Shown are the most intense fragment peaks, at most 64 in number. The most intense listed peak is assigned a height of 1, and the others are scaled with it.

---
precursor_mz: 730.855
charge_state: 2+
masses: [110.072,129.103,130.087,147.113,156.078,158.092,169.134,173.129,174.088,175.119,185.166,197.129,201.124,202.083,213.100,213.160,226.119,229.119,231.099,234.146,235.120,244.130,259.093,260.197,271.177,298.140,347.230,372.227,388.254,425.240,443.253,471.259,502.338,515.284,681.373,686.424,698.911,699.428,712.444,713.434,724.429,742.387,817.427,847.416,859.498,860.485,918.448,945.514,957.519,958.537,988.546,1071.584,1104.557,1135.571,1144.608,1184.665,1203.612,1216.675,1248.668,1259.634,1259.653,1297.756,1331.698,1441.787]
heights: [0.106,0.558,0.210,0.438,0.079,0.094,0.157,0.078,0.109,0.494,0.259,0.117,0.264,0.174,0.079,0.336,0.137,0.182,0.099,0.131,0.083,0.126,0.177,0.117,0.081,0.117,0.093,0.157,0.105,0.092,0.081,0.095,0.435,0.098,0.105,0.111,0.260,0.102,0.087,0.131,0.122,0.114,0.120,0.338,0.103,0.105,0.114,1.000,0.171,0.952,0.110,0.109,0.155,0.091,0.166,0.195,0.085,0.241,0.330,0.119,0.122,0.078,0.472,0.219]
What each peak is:
ion	m/z
y1	147.113
y2	260.197
y3	347.230
y6	724.429
y8	958.537
y10	1144.608
y11	1259.634
b2	202.083
y1-H2O	129.103
y1-NH3	130.087
y8-NH3²⁺	471.259
a2	174.088
imm H	110.072
Sequences that fit:
  NSDGEPHTYLSIK, probability 99%
PTMs: none
Formula: C63H97N17O23
Calculated mass: 1459.6943 Da
Share of listed intensity explained: 26%
Cleavages seen: 7 of 12
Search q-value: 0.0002
Protein's organism: Streptomyces rimosus
Observed mass: 1459.695 Da
Residues whose order the peaks leave open: N1-S2, G4-E5, P6-H7, T8-L10

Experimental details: Sample: Streptomyces rimosus subsp. rimosus. Recorded for this sample: material: cells. Digestion was done with trypsin. Run on Q Exactive HF. Fragment m/z values are singly charged equivalents where a charge could be assigned, and as recorded otherwise.